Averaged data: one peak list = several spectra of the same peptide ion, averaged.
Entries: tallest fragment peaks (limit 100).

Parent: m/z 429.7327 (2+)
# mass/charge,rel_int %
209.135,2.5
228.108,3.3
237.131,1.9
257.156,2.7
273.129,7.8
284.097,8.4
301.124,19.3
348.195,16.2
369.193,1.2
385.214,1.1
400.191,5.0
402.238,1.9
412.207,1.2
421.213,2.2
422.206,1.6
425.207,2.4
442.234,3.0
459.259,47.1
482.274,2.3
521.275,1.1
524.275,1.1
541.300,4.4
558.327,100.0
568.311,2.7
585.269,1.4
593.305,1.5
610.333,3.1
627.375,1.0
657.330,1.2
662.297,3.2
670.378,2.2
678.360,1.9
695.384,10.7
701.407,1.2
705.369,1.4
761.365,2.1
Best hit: YHVGQVR [0.99]
Mods: none | Formula: C38H59N13O10 | Calculated monoisotopic mass: 857.4508 Da | Intensity explained: 85% | Backbone bonds with an ion: 5 of 6 | Order not fixed by the main ion series: V6-R7
What each peak is: 402.238 y3+ +QVR; 459.259 y4+ +G; 558.327 y5+ +V; 695.384 y6+ +H; 348.195 y6++; 301.124 b2+ +YH; 400.191 b3+ +V; 585.269 b5+ +GQ; 257.156 y2-NH3+; 385.214 y3-NH3+; 442.234 y4-NH3+; 541.300 y5-NH3+; 678.360 y6-NH3+; 273.129 a2+; 421.213 precursor-NH3++; 209.135 internal-HV-CO; 237.131 internal-HV; 422.206 internal-HVGQ

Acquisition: Sample organism: Zea mays. Fragmentation type: CID.